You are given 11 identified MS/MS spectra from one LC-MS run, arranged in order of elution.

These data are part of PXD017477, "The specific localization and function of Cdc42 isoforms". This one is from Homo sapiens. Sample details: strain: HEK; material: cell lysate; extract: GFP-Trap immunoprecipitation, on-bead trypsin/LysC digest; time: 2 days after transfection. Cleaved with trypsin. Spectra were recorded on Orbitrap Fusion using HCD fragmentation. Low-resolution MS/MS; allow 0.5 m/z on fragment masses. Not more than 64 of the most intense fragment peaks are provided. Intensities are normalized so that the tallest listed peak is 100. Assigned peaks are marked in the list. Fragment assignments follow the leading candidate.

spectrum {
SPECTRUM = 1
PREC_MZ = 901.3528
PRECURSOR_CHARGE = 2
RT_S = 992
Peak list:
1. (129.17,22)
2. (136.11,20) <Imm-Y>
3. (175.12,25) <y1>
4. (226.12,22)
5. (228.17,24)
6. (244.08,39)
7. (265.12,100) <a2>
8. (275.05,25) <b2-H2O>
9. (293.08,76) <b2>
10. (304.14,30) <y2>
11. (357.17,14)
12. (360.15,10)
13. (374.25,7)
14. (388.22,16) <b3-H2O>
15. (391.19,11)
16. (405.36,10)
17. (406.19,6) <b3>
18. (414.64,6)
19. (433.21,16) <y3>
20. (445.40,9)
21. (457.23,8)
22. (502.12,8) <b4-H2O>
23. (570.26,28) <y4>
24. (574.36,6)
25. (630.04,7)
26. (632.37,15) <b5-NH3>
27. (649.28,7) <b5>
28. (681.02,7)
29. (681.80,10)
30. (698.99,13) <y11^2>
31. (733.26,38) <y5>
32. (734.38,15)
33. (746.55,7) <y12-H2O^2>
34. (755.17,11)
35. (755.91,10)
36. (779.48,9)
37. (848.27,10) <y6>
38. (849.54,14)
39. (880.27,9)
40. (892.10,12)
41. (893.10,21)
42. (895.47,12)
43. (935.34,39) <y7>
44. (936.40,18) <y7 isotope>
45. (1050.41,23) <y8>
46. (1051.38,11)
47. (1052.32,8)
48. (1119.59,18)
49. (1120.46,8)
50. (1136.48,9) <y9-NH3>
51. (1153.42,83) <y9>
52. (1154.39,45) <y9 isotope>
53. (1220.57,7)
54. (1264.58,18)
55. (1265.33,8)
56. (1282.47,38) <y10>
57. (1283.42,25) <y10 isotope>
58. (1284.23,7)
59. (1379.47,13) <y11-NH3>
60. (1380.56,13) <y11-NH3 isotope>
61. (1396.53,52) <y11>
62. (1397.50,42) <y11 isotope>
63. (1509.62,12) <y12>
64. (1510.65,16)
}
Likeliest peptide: EYINECDSDYHEER
Conf.: strong, 90%
Species: Homo sapiens

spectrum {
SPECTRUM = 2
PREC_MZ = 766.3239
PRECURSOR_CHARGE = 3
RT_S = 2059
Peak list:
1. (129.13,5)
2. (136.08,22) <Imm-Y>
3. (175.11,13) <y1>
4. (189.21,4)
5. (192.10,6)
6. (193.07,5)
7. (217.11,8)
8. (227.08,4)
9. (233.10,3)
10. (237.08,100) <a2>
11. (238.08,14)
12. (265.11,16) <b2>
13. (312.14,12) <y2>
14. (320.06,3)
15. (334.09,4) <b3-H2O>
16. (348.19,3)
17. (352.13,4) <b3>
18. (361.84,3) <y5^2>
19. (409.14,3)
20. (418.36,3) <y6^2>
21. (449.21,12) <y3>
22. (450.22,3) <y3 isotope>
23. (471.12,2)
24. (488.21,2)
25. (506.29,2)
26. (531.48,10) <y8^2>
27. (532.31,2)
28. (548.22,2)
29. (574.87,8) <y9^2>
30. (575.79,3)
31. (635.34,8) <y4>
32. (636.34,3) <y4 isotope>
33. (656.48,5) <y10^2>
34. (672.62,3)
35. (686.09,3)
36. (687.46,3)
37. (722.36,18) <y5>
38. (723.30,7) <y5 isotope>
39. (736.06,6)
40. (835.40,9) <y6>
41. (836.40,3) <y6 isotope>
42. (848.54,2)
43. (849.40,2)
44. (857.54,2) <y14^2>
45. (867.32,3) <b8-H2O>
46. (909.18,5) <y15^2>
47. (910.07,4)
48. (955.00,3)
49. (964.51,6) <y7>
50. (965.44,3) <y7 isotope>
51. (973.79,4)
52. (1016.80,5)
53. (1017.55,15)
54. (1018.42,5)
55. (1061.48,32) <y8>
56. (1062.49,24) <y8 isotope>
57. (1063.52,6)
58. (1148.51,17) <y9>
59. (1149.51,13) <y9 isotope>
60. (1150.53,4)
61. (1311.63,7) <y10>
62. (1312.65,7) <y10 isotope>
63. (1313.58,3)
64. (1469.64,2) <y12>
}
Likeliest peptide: TYSECEDGTYSPEISWHHR
Conf.: strong, 90%
Species: Homo sapiens

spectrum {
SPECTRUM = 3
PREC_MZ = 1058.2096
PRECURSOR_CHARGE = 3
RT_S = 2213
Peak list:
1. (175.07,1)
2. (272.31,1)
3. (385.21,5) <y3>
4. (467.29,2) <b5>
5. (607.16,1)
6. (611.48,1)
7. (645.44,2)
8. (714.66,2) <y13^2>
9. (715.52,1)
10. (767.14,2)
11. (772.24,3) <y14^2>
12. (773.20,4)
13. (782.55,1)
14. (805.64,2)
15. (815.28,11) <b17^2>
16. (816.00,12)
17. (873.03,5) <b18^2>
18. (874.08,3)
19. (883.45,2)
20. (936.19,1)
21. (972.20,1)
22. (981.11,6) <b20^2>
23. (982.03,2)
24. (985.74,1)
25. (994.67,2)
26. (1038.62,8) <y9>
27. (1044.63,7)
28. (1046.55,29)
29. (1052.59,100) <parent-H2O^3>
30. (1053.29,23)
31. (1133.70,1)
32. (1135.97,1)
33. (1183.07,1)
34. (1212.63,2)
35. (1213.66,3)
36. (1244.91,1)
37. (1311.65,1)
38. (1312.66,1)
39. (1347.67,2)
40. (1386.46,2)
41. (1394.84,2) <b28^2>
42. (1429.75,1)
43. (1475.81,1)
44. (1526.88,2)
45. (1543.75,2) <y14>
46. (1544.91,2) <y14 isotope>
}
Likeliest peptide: AAAPRPPVSAASGRPQDDTDSSRASLPELPR
Conf.: strong, 90%
Calculated mass: 3171.6021 Da
Bond coverage: 6 of 30
Species: Homo sapiens
Residues the ladder does not order: A1-R5, P6-D17, T19-D20, R23-E28, L29-R31

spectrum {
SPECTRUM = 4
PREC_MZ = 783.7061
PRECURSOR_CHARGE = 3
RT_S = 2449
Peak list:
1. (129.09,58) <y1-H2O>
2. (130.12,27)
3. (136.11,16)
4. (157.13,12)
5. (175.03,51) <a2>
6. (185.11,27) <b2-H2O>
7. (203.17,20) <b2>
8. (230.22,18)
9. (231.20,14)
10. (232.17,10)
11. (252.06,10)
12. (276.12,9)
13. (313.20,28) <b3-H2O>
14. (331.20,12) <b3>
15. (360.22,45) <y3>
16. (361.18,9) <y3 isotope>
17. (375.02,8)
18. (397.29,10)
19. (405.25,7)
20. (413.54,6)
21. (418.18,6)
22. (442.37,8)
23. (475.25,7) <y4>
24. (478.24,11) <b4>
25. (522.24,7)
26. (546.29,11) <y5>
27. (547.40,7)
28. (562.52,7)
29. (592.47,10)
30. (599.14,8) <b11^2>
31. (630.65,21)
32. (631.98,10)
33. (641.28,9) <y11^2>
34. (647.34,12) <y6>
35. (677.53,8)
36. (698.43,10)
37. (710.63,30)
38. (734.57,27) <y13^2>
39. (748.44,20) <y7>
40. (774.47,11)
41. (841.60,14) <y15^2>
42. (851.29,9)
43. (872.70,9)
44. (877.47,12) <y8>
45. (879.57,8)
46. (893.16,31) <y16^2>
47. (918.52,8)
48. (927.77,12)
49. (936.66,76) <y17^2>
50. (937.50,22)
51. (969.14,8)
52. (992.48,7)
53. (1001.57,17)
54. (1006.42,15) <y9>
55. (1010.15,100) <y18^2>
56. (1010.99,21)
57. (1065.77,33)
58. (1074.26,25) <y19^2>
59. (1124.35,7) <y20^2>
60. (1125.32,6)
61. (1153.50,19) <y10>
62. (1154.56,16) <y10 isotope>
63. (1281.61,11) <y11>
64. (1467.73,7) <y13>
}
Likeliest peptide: TTQFSCTLGEKFEETTADGRK
Conf.: strong, 90%
Species: Homo sapiens

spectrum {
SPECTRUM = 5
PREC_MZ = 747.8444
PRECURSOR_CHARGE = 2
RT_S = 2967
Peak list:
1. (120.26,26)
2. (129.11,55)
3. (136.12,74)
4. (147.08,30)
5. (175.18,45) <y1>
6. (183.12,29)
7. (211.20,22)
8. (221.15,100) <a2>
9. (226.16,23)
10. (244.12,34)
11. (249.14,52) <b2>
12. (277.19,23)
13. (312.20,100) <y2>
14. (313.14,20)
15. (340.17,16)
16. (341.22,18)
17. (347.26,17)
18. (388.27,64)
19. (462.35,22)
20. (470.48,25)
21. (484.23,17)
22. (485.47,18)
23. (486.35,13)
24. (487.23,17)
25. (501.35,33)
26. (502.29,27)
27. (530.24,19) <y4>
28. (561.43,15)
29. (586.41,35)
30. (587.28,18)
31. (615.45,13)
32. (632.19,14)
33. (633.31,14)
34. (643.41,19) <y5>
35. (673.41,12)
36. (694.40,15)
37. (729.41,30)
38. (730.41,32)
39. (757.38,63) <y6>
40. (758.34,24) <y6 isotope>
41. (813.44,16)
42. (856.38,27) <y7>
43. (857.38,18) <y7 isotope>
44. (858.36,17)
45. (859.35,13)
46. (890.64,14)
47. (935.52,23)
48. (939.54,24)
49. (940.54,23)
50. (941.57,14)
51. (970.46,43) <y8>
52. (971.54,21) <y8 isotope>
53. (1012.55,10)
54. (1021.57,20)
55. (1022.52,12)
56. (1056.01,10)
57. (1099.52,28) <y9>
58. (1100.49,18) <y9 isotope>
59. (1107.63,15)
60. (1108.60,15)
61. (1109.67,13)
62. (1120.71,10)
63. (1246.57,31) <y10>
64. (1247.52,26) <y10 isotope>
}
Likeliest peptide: TFFENVNLCDHR
Conf.: strong, 90%
Species: Homo sapiens

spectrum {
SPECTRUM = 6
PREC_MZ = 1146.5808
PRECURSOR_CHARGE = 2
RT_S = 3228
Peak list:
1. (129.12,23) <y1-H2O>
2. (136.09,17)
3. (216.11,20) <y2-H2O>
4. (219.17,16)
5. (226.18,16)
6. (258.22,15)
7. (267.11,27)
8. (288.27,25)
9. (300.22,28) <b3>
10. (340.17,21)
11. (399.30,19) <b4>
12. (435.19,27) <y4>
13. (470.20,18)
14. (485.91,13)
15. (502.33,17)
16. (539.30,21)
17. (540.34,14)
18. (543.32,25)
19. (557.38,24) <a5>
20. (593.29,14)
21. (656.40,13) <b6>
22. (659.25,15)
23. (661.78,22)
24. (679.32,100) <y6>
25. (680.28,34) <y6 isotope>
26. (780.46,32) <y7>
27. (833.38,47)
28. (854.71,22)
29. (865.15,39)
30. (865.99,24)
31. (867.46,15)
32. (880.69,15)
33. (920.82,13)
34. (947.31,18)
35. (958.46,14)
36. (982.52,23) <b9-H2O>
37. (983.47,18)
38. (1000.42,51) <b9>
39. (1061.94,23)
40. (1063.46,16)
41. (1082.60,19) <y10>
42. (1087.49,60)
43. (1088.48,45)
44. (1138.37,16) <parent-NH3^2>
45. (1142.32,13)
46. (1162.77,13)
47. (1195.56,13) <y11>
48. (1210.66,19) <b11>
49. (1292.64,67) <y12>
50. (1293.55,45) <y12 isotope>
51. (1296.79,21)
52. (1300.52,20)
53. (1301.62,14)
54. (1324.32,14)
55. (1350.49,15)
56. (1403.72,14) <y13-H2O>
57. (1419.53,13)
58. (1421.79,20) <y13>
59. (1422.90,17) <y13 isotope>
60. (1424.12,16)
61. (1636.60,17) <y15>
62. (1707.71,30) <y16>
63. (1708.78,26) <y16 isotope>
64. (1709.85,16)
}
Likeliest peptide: IGEVWASKEPINSTTPFNSSK
Conf.: very strong, 99%
Calculated mass: 2291.1434 Da
Bond coverage: 11 of 20
Species: Homo sapiens
Residues the ladder does not order: I1-E3, S7-K8, N12-T14, P16-F17, N18-K21

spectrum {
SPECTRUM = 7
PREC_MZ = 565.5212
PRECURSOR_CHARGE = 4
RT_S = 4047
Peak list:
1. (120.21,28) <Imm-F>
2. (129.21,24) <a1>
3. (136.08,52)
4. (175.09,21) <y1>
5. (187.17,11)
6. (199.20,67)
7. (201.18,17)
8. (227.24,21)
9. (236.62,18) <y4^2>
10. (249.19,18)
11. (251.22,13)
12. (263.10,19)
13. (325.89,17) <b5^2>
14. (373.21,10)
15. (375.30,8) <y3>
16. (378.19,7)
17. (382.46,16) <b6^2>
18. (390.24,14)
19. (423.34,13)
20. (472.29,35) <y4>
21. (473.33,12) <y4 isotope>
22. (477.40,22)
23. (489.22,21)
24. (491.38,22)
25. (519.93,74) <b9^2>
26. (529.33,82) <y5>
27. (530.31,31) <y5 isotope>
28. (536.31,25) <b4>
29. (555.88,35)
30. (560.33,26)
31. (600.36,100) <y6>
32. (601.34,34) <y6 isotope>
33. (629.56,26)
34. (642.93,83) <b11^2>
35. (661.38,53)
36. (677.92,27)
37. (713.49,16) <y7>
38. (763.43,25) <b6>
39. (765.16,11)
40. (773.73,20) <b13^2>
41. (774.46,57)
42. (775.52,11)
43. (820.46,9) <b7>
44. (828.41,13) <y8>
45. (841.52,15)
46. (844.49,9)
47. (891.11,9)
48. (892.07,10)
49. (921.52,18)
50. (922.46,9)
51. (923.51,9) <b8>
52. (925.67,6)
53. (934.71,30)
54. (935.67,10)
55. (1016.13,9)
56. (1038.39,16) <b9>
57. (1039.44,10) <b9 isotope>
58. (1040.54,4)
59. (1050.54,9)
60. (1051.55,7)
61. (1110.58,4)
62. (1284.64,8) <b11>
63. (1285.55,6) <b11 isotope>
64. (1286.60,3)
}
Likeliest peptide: REHINLGCDMDFDIAGPSIR
Conf.: strong, 90%
Species: Homo sapiens

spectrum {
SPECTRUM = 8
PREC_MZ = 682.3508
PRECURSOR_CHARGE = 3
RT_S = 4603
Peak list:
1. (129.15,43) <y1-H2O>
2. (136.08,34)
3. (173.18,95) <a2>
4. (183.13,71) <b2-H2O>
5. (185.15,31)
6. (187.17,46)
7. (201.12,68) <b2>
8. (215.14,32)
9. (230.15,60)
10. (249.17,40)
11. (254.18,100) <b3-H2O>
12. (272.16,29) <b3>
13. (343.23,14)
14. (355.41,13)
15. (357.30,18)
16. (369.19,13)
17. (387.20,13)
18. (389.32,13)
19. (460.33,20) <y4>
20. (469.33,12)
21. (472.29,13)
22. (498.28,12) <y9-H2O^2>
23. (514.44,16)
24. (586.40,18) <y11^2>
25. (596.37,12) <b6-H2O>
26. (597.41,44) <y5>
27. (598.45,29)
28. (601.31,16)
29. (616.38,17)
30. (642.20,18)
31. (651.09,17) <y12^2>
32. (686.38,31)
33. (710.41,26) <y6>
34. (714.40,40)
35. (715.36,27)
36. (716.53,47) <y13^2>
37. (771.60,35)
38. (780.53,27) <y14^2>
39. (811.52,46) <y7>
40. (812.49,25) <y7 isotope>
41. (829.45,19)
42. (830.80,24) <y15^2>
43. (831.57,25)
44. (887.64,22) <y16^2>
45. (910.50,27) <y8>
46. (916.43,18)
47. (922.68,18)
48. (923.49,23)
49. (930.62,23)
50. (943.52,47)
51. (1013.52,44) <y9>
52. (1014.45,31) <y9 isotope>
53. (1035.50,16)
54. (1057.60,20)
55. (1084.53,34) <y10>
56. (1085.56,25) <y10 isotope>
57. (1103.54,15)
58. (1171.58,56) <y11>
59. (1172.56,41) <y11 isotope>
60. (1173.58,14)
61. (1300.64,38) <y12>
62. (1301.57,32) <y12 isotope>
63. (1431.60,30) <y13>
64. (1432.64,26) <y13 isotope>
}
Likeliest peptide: VTALTQMESACVTIHEALK
Conf.: strong, 90%
Species: Homo sapiens

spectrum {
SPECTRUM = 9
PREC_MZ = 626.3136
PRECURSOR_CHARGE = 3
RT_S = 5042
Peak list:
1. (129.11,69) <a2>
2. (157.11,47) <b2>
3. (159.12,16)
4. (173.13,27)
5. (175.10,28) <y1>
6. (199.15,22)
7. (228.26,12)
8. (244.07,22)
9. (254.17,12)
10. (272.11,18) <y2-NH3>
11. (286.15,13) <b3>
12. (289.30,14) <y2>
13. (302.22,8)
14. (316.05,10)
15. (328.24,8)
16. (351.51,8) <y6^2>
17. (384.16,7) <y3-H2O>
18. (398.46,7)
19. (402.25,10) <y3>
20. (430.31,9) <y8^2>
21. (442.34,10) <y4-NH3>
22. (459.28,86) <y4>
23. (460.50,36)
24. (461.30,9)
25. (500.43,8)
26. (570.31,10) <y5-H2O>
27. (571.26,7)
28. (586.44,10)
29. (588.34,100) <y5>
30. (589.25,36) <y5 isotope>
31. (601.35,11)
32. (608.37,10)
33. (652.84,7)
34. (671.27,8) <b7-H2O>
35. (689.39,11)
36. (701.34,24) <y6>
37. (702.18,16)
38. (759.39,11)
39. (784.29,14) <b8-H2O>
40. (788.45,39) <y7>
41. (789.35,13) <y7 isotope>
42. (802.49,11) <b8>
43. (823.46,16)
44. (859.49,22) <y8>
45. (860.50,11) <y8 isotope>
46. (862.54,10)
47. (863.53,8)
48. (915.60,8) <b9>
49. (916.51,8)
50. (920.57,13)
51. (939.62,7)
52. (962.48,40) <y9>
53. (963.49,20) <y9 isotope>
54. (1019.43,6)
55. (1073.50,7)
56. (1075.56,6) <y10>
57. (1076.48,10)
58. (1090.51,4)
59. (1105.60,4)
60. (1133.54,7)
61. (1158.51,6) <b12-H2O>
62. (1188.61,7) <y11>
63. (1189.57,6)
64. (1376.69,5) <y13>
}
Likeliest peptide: GVESQGMLLCASIEGINR
Conf.: strong, 90%
Species: Homo sapiens

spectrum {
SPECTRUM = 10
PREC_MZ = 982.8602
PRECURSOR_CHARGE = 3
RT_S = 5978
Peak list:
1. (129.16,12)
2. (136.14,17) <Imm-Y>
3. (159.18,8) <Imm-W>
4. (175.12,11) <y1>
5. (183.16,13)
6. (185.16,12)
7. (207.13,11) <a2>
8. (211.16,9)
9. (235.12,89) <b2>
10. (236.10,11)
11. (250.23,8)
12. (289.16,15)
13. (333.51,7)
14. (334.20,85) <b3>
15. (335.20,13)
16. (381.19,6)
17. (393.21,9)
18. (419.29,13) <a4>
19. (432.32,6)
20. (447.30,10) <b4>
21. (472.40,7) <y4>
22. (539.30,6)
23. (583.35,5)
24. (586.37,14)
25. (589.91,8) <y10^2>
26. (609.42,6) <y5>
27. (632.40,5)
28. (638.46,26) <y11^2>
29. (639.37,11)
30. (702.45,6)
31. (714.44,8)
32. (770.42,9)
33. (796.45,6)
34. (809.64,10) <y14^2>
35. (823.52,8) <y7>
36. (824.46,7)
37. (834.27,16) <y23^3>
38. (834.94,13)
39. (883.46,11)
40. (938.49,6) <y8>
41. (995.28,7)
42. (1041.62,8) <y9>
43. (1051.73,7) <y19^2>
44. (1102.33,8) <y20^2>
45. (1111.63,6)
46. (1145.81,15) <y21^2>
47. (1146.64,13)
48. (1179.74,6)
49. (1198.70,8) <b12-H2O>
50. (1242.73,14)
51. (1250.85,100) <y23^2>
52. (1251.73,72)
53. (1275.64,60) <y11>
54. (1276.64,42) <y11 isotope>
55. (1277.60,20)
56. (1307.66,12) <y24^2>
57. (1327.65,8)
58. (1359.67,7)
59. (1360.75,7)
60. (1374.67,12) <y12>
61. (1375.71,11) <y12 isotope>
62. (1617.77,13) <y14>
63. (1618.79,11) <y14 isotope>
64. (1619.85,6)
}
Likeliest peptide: YAVIPLSTNSGLIGWVPHCDTLHALIR
Conf.: strong, 90%
Species: Homo sapiens

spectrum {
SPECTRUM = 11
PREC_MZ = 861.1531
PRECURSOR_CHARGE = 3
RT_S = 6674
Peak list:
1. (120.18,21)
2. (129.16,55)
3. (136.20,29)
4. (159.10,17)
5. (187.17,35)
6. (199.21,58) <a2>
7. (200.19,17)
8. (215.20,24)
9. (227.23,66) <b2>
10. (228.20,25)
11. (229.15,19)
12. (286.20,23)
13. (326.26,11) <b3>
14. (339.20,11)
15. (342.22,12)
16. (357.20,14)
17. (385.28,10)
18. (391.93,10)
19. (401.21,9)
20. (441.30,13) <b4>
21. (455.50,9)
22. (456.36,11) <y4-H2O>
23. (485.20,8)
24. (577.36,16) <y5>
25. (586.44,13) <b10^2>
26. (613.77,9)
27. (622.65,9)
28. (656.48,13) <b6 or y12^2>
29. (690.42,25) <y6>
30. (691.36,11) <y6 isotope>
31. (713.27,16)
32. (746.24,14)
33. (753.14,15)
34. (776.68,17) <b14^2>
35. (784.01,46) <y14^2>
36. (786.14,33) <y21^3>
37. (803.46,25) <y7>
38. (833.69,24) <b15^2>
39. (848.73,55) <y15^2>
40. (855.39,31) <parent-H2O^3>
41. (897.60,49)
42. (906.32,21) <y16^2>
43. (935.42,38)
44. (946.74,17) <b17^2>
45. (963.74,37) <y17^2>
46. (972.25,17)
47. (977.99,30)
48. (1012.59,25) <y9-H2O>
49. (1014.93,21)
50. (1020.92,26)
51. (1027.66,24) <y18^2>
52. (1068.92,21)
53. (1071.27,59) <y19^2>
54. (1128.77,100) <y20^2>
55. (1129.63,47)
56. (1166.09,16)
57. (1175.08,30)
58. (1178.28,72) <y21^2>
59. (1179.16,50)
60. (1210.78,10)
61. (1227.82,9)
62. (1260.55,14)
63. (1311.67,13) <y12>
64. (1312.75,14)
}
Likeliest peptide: LLVDSKDDERVPALNLLICLVSR
Conf.: strong, 90%
Species: Homo sapiens